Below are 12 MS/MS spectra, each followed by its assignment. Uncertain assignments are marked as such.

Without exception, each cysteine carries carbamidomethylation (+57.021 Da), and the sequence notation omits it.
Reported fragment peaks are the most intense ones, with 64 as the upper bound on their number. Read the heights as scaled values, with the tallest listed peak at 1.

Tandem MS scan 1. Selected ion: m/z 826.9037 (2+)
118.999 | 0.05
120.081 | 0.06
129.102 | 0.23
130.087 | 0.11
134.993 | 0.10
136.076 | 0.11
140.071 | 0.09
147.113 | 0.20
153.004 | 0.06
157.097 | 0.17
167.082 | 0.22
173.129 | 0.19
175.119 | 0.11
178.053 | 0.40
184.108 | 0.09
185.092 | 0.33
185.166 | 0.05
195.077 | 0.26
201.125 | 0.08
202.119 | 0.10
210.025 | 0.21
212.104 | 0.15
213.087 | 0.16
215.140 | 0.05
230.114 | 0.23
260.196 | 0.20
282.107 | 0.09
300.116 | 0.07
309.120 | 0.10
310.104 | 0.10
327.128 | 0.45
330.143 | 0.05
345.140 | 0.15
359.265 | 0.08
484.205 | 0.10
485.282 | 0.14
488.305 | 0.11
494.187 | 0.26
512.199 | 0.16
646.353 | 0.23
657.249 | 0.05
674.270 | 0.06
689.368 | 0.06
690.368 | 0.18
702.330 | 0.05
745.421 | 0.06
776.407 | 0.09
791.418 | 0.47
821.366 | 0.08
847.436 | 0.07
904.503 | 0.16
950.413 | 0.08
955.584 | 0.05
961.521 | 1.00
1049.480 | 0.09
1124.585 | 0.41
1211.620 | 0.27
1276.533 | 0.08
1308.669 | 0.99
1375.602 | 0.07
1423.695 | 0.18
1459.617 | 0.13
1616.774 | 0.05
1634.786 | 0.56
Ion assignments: -
Best candidate: no reliable match

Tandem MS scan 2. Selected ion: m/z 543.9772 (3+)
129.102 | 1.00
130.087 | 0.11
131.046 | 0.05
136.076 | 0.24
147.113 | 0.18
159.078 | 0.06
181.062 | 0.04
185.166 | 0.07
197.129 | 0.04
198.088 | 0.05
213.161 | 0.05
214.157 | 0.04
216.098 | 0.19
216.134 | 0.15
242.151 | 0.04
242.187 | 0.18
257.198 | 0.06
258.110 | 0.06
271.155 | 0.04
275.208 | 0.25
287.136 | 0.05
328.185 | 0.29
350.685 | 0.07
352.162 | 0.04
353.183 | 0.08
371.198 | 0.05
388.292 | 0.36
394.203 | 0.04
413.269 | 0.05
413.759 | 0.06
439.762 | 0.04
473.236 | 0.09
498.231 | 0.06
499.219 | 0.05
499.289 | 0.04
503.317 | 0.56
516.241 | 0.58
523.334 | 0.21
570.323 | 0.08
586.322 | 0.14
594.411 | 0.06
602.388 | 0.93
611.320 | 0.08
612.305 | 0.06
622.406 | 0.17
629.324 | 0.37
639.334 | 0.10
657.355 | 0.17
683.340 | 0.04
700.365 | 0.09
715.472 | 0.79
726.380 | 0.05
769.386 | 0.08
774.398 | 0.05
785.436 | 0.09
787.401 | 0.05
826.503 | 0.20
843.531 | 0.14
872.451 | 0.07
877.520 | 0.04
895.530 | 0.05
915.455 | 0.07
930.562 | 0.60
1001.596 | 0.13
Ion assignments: y(7) (843.531); y(9) +GT (1001.596); b(8) (629.324); b(10) +GT (787.401); y(7)-17 (826.503); y(7)-18(2+) (413.269); y(7)-17(2+) (413.759); b(8)-18 (611.320); b(10)-18 (769.386)
Best candidate: AAGGLTSAGTSVLGRRR
Confidence in the match: unlikely
Close rivals: DSGKAKAAGAAVETILK - unlikely
Different peptides fit this precursor.

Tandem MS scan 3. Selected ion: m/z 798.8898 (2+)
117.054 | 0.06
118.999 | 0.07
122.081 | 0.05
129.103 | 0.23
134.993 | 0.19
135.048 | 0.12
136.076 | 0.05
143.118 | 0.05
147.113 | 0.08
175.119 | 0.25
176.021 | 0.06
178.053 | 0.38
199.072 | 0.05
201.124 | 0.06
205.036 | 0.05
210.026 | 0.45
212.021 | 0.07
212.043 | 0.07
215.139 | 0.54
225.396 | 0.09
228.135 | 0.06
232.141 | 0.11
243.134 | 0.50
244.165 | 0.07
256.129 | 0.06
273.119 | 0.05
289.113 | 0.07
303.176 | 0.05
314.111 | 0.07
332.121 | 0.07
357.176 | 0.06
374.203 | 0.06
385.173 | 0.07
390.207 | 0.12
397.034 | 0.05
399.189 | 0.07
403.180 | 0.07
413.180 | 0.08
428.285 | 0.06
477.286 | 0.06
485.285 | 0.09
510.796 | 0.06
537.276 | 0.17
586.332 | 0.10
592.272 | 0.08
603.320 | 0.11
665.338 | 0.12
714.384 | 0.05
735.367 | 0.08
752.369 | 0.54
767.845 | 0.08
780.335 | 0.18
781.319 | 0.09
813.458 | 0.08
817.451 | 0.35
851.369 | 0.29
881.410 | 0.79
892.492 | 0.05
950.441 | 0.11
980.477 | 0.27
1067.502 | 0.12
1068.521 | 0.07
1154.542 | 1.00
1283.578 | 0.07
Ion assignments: -
Best candidate: no reliable match

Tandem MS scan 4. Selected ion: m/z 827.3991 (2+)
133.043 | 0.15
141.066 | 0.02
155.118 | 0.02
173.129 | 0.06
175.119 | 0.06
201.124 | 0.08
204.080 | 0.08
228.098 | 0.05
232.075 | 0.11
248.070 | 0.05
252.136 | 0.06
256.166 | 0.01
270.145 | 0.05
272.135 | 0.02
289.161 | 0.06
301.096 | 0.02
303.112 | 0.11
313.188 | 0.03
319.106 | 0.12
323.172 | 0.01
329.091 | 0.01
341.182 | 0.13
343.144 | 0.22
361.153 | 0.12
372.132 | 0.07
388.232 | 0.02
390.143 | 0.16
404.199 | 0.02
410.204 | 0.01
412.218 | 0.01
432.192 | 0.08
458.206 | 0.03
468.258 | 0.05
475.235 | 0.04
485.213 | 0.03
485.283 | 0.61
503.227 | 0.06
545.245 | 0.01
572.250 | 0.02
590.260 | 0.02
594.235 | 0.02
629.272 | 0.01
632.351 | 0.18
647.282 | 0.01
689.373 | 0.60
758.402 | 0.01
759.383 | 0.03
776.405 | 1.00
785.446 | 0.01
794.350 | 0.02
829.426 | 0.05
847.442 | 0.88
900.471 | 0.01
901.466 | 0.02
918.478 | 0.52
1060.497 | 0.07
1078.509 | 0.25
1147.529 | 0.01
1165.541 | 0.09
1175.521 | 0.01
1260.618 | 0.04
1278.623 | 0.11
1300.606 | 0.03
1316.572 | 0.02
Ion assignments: -
Best candidate: not identified

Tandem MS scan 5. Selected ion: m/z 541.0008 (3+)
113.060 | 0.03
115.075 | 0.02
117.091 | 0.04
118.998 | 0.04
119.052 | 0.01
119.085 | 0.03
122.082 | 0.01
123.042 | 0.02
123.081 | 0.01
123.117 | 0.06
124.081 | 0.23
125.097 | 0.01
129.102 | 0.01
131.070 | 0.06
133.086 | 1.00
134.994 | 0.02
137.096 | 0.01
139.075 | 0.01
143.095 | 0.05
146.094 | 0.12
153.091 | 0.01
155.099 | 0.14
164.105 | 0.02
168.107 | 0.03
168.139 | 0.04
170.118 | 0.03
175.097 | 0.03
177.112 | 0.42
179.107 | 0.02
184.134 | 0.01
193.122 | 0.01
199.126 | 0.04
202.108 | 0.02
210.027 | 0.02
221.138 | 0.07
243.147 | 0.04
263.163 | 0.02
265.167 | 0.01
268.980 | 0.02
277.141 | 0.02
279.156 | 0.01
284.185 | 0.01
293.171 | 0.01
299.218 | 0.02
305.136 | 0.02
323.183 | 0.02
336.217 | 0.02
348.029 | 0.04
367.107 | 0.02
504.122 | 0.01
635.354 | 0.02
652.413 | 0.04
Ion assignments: -
Best candidate: no confident match

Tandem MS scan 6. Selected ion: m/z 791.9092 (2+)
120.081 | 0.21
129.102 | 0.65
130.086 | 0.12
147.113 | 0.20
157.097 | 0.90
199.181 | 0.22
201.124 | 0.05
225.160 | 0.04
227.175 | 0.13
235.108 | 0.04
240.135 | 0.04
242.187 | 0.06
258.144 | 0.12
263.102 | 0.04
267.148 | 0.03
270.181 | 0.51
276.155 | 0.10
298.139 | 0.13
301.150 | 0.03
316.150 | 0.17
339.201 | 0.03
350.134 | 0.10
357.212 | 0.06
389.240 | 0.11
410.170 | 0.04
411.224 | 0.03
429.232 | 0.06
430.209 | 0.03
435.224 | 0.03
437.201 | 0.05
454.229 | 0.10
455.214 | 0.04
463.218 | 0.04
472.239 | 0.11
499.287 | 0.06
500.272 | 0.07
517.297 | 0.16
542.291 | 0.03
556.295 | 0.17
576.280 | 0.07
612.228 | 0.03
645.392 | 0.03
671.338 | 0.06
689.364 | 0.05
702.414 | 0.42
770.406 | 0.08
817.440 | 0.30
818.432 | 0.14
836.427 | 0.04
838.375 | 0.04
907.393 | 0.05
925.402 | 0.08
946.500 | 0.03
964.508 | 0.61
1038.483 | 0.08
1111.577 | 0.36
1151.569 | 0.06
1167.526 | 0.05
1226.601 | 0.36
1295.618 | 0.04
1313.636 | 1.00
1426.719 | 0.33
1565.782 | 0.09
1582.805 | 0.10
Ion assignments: y(1) +K (147.113); y(10) (1111.577); y(10)(2+) (556.295); y(11) +D (1226.601); y(12) +S (1313.636); y(13) +I (1426.719); b(2) +VG (157.097); b(3) +I (270.181); b(4) +S (357.212); b(5) +D (472.239); y(1)-17 (130.086); y(3)-18 (301.150); y(12)-18 (1295.618); b(4)-18 (339.201); b(5)-18 (454.229); a(2) (129.102); a(3) (242.187); precursor (1582.805); internal-IS (201.124); internal-GIS-18 (240.135); internal-GIS (258.144); internal-ISD-18 (298.139); internal-ISD (316.150); imm F (120.081)
Best candidate: VGISDAPSVFYKDGK
Confidence in the match: possible

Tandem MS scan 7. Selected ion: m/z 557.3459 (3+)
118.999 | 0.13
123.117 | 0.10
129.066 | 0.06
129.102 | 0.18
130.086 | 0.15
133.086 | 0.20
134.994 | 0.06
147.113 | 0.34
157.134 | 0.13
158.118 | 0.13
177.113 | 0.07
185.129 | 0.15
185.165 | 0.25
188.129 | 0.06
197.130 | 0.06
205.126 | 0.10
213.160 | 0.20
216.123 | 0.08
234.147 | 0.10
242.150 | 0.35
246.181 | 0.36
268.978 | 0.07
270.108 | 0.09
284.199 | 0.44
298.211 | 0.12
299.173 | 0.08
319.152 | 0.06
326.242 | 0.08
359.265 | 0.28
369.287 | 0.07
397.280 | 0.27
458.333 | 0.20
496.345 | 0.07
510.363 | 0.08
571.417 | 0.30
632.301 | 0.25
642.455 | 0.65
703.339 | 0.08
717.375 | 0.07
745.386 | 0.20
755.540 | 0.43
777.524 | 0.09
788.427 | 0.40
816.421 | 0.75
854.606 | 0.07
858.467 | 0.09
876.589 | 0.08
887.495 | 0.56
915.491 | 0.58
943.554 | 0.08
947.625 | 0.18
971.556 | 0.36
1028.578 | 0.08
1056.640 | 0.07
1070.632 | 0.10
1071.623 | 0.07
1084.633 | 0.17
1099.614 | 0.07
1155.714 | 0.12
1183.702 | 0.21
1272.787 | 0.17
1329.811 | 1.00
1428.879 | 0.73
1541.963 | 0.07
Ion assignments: -
Best candidate: none found

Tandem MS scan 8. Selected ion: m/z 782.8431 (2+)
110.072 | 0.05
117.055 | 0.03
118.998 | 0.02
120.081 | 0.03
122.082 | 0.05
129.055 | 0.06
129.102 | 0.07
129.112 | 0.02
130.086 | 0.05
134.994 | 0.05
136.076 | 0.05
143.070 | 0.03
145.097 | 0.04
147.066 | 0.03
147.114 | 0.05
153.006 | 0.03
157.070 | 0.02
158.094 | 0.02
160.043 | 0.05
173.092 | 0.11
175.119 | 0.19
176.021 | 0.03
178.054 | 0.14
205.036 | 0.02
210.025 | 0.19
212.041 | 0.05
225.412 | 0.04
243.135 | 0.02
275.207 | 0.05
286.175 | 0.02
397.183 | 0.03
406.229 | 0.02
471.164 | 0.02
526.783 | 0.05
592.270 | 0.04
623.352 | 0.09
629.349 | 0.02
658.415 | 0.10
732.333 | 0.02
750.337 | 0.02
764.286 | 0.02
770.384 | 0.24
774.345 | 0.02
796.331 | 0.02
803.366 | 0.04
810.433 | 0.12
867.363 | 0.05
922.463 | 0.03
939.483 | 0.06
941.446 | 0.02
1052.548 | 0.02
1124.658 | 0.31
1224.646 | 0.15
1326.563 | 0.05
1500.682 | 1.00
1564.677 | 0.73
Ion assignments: -
Best candidate: no peptide assigned

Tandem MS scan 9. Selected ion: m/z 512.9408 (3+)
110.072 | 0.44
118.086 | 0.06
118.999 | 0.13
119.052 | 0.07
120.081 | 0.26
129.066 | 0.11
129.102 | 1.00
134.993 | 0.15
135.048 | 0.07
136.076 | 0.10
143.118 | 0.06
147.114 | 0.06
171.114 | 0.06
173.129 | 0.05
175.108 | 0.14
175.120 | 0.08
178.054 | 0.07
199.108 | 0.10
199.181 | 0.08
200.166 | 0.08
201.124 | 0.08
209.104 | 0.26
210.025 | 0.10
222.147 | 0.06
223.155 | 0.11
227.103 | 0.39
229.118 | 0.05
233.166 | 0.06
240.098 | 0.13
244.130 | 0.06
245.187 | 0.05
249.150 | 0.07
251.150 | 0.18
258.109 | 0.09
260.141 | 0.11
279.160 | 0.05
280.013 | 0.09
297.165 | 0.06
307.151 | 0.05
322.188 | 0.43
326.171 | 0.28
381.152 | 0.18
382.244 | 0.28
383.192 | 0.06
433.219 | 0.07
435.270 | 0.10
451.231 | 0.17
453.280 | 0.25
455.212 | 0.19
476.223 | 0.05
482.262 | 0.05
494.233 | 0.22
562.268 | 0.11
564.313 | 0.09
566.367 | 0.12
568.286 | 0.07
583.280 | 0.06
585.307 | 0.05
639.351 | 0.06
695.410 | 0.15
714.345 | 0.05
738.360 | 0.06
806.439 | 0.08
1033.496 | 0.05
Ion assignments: -
Best candidate: no reliable match

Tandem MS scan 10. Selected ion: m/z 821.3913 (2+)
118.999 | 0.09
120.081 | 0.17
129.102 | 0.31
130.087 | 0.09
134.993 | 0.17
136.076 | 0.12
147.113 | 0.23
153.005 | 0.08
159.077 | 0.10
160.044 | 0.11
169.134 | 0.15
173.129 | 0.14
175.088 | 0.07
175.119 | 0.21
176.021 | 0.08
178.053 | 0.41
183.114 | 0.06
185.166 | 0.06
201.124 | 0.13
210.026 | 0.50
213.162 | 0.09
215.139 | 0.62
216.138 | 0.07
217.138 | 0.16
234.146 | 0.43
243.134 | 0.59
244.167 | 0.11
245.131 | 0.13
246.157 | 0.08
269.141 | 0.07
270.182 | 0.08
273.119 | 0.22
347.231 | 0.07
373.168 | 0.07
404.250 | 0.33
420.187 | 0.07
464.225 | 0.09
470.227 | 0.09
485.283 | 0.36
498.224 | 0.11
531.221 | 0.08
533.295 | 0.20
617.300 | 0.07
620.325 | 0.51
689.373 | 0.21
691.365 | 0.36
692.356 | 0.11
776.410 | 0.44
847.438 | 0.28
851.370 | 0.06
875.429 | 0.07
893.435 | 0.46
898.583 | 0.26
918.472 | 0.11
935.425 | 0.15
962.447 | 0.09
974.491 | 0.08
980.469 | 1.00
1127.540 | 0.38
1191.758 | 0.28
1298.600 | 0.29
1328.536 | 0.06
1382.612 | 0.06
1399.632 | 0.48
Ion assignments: -
Best candidate: none found

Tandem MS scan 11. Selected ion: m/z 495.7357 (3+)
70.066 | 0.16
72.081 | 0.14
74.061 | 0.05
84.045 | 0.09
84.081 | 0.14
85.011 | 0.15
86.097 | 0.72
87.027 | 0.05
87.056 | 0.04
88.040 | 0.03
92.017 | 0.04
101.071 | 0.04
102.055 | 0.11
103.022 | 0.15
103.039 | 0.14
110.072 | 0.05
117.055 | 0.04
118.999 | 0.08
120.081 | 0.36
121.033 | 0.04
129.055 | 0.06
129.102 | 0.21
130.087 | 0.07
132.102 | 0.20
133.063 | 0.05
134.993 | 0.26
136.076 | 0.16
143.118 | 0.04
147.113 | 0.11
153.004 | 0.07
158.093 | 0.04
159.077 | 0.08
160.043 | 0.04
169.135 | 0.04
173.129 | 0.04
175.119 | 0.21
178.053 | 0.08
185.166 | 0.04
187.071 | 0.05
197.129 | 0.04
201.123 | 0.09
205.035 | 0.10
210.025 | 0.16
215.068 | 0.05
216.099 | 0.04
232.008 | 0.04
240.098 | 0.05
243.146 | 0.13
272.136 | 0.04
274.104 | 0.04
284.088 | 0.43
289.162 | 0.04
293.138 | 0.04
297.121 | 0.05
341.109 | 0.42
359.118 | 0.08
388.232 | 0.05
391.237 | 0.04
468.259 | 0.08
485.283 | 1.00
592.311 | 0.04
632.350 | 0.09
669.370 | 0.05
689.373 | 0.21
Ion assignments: -
Best candidate: none found

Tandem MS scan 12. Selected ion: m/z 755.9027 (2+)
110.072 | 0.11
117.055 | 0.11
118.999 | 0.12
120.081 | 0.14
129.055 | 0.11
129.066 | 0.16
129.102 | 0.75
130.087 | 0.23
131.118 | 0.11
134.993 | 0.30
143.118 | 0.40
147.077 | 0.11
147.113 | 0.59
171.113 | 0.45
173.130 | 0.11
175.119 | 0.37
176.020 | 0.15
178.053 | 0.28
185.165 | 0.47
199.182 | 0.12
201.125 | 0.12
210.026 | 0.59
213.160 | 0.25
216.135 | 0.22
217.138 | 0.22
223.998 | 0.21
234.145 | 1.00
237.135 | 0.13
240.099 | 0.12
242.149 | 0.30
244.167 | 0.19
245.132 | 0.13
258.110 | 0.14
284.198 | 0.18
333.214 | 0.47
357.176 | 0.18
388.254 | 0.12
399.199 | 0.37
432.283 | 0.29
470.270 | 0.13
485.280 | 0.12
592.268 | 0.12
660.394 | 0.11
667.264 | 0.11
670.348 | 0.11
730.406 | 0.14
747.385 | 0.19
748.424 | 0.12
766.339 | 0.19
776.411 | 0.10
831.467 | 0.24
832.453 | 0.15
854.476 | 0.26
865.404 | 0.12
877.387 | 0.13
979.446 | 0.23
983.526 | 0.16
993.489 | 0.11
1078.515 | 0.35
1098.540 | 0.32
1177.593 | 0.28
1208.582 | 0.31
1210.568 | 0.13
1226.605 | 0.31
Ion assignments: -
Best candidate: not identified

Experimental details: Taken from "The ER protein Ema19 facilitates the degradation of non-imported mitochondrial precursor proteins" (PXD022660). Species in the dataset: Chlamydomonas reinhardtii and Saccharomyces cerevisiae. The study asks how the ER membrane protein Ema19 affects the fate of mitochondrial precursor proteins that fail to be imported in yeast. Peptides were generated by digestion with trypsin. Recorded on Q Exactive HF. Processing: isotope clusters collapsed and converted to charge 1; other peaks left as measured.